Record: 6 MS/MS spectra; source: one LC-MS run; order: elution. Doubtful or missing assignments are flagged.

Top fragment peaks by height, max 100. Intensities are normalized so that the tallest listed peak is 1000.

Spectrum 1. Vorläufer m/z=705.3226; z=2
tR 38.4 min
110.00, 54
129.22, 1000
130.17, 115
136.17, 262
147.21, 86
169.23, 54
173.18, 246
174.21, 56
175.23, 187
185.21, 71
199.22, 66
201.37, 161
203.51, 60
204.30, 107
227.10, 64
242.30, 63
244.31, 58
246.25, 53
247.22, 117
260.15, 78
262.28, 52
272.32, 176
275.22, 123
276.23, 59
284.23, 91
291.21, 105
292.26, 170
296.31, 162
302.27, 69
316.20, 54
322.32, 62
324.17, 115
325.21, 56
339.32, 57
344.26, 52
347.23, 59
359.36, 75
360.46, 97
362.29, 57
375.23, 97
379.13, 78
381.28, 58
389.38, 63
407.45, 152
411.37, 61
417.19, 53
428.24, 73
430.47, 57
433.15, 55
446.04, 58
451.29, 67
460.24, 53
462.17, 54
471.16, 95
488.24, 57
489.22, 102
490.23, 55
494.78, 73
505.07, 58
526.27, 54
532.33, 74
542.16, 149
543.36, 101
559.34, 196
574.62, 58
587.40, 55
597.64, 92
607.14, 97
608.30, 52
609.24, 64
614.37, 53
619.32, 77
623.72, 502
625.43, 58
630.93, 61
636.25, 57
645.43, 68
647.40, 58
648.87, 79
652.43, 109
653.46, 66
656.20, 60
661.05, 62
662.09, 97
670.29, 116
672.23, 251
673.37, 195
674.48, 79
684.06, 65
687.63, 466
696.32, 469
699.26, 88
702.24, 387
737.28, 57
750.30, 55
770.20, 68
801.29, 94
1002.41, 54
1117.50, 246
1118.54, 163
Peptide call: YKDSNVC[+57.0215]YGFR selected as M+1
Match confidence: 0.99
Lower-ranked matches: none found
Molecular formula: C62H89N17O19S; Monoisotopic mass: 1407.6241 Da
Ions assigned: {"y(1)+": 175.23, "b(2)-NH3+": 275.22, "b(2)+": 292.26, "y(2)+": 322.32, "y(3)-NH3+": 362.29, "b(3)-H2O+": 389.38, "b(3)+": 407.45, "y(4)+": 542.16, "y(9)++": 559.34, "y(10)++": 623.72, "y(5)+": 702.24, "y(6)+": 801.29, "y(9)+": 1117.50, "y(9)+ M+1": 1118.54}

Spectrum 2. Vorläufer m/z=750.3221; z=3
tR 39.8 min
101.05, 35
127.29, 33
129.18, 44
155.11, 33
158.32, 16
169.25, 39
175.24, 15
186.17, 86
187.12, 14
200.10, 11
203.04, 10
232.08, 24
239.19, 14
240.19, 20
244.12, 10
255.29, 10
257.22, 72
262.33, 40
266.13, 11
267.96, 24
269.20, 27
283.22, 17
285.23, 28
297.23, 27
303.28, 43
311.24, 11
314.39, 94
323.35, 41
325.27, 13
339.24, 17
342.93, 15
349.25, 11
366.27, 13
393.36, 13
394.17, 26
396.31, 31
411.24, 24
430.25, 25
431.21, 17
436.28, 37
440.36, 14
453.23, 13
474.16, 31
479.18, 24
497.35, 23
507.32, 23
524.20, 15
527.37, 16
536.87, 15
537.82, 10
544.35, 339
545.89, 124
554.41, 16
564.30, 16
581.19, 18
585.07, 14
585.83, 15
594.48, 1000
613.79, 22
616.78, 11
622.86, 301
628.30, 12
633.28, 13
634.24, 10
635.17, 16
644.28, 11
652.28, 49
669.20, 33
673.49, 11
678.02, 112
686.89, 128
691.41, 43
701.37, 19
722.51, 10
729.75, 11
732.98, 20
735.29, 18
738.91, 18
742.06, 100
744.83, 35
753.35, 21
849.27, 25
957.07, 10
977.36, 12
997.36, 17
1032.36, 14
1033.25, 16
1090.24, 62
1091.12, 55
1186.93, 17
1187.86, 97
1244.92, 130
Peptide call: GQAGEYEC[+57.0215]VTHN[+0.9840]GVNSAPDSR
Match confidence: 0.55
Lower-ranked matches: GQAGEYEC[+57.0215]VTHNGVN[+0.9840]SAPDSR, 0.10; none of these, 0.35
Too few site-determining ions to place the modification firmly.
Ions assigned (top candidate): {"b(2)-NH3+": 169.25, "b(2)+": 186.17, "b(3)+": 257.22, "y(2)+": 262.33, "b(4)-NH3+": 297.23, "b(4)+": 314.39, "y(4)+": 474.16, "y(13)++": 678.02}

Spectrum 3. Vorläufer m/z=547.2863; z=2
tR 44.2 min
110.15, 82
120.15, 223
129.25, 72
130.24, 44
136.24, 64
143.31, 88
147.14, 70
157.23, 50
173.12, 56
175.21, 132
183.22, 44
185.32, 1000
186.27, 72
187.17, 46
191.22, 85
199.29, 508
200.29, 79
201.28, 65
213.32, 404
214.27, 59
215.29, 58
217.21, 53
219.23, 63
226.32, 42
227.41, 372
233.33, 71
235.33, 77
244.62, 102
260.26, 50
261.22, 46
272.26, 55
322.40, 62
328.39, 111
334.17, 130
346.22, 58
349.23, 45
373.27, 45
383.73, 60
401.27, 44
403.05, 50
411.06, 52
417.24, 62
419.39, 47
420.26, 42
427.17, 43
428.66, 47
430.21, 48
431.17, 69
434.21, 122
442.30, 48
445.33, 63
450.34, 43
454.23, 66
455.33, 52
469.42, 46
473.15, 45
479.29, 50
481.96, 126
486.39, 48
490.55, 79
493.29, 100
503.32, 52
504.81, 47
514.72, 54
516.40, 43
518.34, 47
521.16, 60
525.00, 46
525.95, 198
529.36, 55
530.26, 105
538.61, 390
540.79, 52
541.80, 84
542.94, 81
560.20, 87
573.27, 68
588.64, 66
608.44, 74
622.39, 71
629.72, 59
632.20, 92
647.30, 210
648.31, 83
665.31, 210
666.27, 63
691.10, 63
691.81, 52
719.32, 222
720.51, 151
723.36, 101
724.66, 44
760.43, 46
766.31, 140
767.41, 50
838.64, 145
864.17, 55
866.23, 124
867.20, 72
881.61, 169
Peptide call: LVDTGDK[+43.0058]FR
Match confidence: 0.85
Lower-ranked matches: none of these, 0.15
Molecular formula: C47H76N14O16; Monoisotopic mass: 1092.5564 Da
Ions assigned: {"imm. F": 120.15, "y(1)-H2O+": 157.23, "y(1)+": 175.21, "a(2)+": 185.32, "b(2)+": 213.32, "y(2)+": 322.40, "b(3)+": 328.39, "b(5)+": 486.39, "y(3)+": 493.29, "precursor-H2O++": 538.61, "y(4)+": 608.44, "y(5)+": 665.31, "y(5)+ M+1": 666.27, "y(6)+": 766.31, "y(6)+ M+1": 767.41, "y(7)+": 881.61}

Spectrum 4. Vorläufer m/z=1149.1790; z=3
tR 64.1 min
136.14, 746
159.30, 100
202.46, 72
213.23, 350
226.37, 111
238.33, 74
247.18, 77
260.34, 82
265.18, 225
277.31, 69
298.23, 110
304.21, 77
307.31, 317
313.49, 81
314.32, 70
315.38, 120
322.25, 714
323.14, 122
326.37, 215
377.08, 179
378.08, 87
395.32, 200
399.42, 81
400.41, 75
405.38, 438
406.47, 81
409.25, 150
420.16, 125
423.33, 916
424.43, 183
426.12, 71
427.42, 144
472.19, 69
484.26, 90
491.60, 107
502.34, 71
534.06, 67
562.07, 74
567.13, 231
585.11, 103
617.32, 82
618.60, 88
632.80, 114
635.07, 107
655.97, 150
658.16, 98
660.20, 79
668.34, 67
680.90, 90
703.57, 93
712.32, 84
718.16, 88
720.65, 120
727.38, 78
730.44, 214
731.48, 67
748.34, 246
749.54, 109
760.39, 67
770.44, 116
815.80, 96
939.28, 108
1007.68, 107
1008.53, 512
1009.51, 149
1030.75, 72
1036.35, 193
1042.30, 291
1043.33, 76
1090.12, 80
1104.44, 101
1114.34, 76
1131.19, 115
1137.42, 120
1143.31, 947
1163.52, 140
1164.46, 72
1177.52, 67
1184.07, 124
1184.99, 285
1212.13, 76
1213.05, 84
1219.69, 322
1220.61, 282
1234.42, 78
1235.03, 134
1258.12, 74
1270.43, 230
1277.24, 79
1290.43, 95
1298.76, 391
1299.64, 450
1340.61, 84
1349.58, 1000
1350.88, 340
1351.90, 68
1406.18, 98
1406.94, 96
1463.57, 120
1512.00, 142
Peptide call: TGYTPDITGTAC[+57.0215]VDLNEC[+57.0215]NQAPKPC[+57.0215]N[+0.9840]FIC[+57.0215]K
Match confidence: 0.30
Lower-ranked matches: TGYTPDITGTAC[+57.0215]VDLNEC[+57.0215]N[+0.9840]QAPKPC[+57.0215]NFIC[+57.0215]K, 0.20; TGYTPDITGTAC[+57.0215]VDLN[+0.9840]EC[+57.0215]NQAPKPC[+57.0215]NFIC[+57.0215]K, 0.20; TGYTPDITGTAC[+57.0215]VDLNEC[+57.0215]NQ[+0.9840]APKPC[+57.0215]NFIC[+57.0215]K, 0.15
Too few site-determining ions to place the modification firmly.
Ions assigned (top candidate): {"imm. Y": 136.14, "b(2)+": 159.30, "b(3)-H2O+": 304.21, "y(2)+": 307.31, "b(3)+": 322.25, "a(4)+": 395.32, "b(4)-H2O+": 405.38, "b(4)-H2O+ M+1": 406.47, "y(3)+": 420.16, "b(4)+": 423.33, "b(4)+ M+1": 424.43, "b(5)-H2O+": 502.34, "b(6)-H2O+": 617.32, "y(10)++": 618.60, "b(7)-H2O+": 730.44, "b(7)-H2O+ M+1": 731.48, "b(7)+": 748.34, "y(7)+": 939.28, "b(10)+": 1007.68, "y(26)+++": 1008.53, "b(19)++ or y(27)+++": 1042.30, "y(18)++": 1104.44, "precursor-H2O+++": 1143.31, "y(19)++": 1184.99, "y(23)++": 1349.58, "y(24)++": 1406.18}

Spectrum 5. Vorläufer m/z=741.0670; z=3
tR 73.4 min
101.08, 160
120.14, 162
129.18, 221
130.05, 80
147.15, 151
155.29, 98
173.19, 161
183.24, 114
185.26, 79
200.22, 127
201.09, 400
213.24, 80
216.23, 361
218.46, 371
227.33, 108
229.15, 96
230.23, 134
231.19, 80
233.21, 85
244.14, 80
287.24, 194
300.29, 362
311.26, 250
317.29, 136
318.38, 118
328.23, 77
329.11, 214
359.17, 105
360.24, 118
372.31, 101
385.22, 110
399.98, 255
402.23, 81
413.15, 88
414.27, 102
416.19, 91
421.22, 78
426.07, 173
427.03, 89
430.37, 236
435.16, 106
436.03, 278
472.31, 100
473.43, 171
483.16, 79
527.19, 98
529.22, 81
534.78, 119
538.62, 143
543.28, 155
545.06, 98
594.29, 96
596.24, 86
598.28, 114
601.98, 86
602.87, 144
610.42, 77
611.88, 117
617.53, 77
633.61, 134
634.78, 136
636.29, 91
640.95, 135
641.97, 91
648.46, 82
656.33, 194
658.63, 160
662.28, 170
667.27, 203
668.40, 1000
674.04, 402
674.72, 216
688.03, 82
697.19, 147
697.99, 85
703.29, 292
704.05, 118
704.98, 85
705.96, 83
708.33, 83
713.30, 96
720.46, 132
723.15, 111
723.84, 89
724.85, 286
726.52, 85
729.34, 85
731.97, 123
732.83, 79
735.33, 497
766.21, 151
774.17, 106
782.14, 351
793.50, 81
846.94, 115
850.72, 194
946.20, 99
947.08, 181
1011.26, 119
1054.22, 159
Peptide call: ISQAEEDDQ[+0.9840]QLLGHLLLVAK
Match confidence: 0.60
Lower-ranked matches: ISQAEEDDQQLLGHLLLVAK selected as M+1, 0.25; ISQAEEDDQQ[+0.9840]LLGHLLLVAK, 0.15
Ions assigned (top candidate): {"y(1)+": 147.15, "a(2)+": 173.19, "b(2)+": 201.09, "y(2)+": 218.46, "y(3)+": 317.29, "b(3)+": 329.11, "y(4)+": 430.37, "b(5)+": 529.22, "y(5)+": 543.28, "y(11)++": 602.87, "y(6)+": 656.33, "y(13)++": 724.85, "precursor-H2O+++": 735.33, "y(14)++": 782.14, "y(7)+": 793.50, "y(15)++": 846.94, "y(8)+": 850.72, "y(17)++": 947.08, "y(18)++": 1011.26}

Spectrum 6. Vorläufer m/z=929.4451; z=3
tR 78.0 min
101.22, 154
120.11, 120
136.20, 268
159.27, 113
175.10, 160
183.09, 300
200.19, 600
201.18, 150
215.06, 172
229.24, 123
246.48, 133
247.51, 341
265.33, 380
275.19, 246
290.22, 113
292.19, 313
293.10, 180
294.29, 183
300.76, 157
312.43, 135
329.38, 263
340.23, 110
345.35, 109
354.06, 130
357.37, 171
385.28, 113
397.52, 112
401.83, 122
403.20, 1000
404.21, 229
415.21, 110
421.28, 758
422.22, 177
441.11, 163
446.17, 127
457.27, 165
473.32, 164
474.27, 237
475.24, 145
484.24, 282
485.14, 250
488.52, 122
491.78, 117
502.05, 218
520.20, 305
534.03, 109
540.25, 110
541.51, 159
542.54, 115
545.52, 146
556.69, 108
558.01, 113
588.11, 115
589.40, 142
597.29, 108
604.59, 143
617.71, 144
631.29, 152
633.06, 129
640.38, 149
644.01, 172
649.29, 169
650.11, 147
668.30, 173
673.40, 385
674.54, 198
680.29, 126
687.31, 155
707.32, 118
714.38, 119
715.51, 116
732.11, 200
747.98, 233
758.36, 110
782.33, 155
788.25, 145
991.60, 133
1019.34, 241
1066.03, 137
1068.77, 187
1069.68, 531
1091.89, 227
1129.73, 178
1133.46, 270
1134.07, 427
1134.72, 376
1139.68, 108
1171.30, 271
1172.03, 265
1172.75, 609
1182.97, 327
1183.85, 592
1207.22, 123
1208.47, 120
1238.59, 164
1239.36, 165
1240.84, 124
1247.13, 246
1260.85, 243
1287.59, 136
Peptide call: EYQVETIVDTLC[+57.0215]TN[+0.9840]MLSDKEQLR
Match confidence: 0.80
Lower-ranked matches: none of these, 0.20
Ions assigned: {"imm. Y": 136.20, "y(1)+": 175.10, "a(2)+": 265.33, "b(2)-H2O+": 275.19, "b(3)-H2O+": 403.20, "b(3)-H2O+ M+1": 404.21, "b(3)+": 421.28, "b(3)+ M+1": 422.22, "b(4)+": 520.20, "b(5)-H2O+": 631.29, "b(5)+": 649.29, "y(11)++": 668.30, "y(5)+": 673.40, "y(5)+ M+1": 674.54, "y(6)+": 788.25, "y(17)++": 1019.34, "y(18)++": 1069.68, "y(19)++": 1134.07, "y(20)++": 1183.85}

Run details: The biological material was derived from Mus musculus. Retinas lysed in 8 M urea buffer with sonication, FASP digestion (DTT/iodoacetamide, trypsin), C18 desalting; label-free LC-MS/MS on Orbitrap Fusion Lumos in data-dependent acquisition mode, MaxQuant/MaxLFQ quantification. enzyme=trypsin. Instrument: Orbitrap Fusion Lumos (fragmentation by HCD). Fragments were measured at unit resolution, so match them within 0.5 m/z.